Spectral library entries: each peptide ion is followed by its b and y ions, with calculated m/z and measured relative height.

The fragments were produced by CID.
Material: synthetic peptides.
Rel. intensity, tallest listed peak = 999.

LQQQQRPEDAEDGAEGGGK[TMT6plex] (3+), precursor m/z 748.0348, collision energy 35
MZ 242.150 INT 10 = b2
MZ 370.208 INT 30 = b3
MZ 376.276 INT 70 = y1
MZ 433.297 INT 220 = y2
MZ 460.238 INT 20 = y8^2
MZ 490.319 INT 330 = y3
MZ 498.267 INT 30 = b4
MZ 504.765 INT 10 = b8^2
MZ 524.759 INT 10 = y9^2
MZ 547.340 INT 969 = y4
MZ 560.278 INT 70 = y10^2
MZ 562.278 INT 50 = b9^2
MZ 597.797 INT 20 = b10^2
MZ 617.791 INT 40 = y11^2
MZ 626.326 INT 40 = b5
MZ 662.318 INT 80 = b11^2
MZ 676.383 INT 420 = y5
MZ 682.312 INT 10 = y12^2
MZ 719.831 INT 260 = b12^2
MZ 730.839 INT 260 = y13^2
MZ 782.427 INT 120 = b6
MZ 783.861 INT 350 = b14^2
MZ 804.441 INT 110 = y7
MZ 808.889 INT 120 = y14^2
MZ 848.382 INT 999 = b15^2
MZ 876.893 INT 390 = b16^2
MZ 905.404 INT 230 = b17^2
MZ 919.468 INT 70 = y8
MZ 933.914 INT 60 = b18^2
MZ 936.948 INT 30 = y16^2
MZ 1000.977 INT 70 = y17^2
MZ 1008.522 INT 40 = b8
MZ 1048.511 INT 20 = y9
MZ 1119.548 INT 10 = y10
MZ 1123.549 INT 40 = b9
MZ 1194.586 INT 40 = b10
MZ 1323.629 INT 30 = b11
MZ 1438.656 INT 20 = b12

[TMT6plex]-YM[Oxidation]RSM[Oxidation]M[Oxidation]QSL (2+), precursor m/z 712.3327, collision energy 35
MZ 347.193 INT 40 = y3
MZ 393.234 INT 200 = b1
MZ 465.722 INT 40 = b5^2
MZ 494.228 INT 160 = y4
MZ 516.220 INT 160 = y8^2
MZ 539.240 INT 200 = b6^2
MZ 540.269 INT 120 = b2
MZ 603.269 INT 559 = b7^2
MZ 641.263 INT 80 = y5
MZ 646.785 INT 999 = b8^2
MZ 696.370 INT 160 = b3
MZ 783.402 INT 80 = b4
MZ 884.396 INT 80 = y7
MZ 930.438 INT 80 = b5
MZ 1031.432 INT 120 = y8
MZ 1205.531 INT 80 = b7

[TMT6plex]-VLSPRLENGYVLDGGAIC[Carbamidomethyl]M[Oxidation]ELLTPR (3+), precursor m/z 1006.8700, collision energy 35
MZ 329.239 INT 30 = b1
MZ 373.219 INT 40 = y3
MZ 442.323 INT 20 = b2
MZ 448.300 INT 10 = b6^2
MZ 486.303 INT 20 = y4
MZ 512.821 INT 50 = b7^2
MZ 518.252 INT 10 = y8^2
MZ 529.355 INT 30 = b3
MZ 569.843 INT 10 = b8^2
MZ 598.353 INT 10 = b9^2
MZ 599.388 INT 60 = y5
MZ 679.885 INT 70 = b10^2
MZ 728.430 INT 50 = y6
MZ 729.419 INT 120 = b11^2
MZ 781.389 INT 20 = y14^2
MZ 782.509 INT 10 = b5
MZ 785.961 INT 120 = b12^2
MZ 830.923 INT 20 = y15^2
MZ 843.475 INT 999 = b13^2
MZ 871.986 INT 60 = b14^2
MZ 875.466 INT 40 = y7
MZ 895.593 INT 30 = b6
MZ 900.496 INT 100 = b15^2
MZ 912.455 INT 50 = y16^2
MZ 936.015 INT 210 = b16^2
MZ 940.966 INT 60 = y17^2
MZ 992.557 INT 140 = b17^2
MZ 1024.635 INT 20 = b7
MZ 1035.496 INT 70 = y8
MZ 1062.509 INT 10 = y19^2
MZ 1072.572 INT 30 = b18^2
MZ 1119.051 INT 20 = y20^2
MZ 1138.678 INT 20 = b8
MZ 1146.090 INT 20 = b19^2
MZ 1148.580 INT 50 = y9
MZ 1195.700 INT 10 = b9
MZ 1197.101 INT 20 = y21^2
MZ 1210.611 INT 60 = b20^2
MZ 1219.617 INT 30 = y10
MZ 1245.628 INT 30 = y22^2
MZ 1267.153 INT 40 = b21^2
MZ 1276.639 INT 40 = y11
MZ 1289.144 INT 30 = y23^2
MZ 1323.695 INT 170 = b22^2
MZ 1333.660 INT 440 = y12
MZ 1345.686 INT 80 = y24^2
MZ 1358.763 INT 40 = b10
MZ 1374.219 INT 40 = b23^2
MZ 1422.745 INT 60 = b24^2
MZ 1448.687 INT 40 = y13
MZ 1457.831 INT 30 = b11
MZ 1561.771 INT 20 = y14
MZ 1570.915 INT 10 = b12
MZ 1660.840 INT 10 = y15
MZ 1685.942 INT 40 = b13

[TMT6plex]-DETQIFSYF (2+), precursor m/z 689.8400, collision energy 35
MZ 329.150 INT 333 = y2
MZ 416.182 INT 333 = y3
MZ 563.250 INT 833 = y4
MZ 575.287 INT 166 = b3
MZ 676.334 INT 166 = y5
MZ 703.346 INT 333 = b4
MZ 816.430 INT 999 = b5
MZ 963.498 INT 999 = b6
MZ 1050.531 INT 749 = b7
MZ 1213.594 INT 83 = b8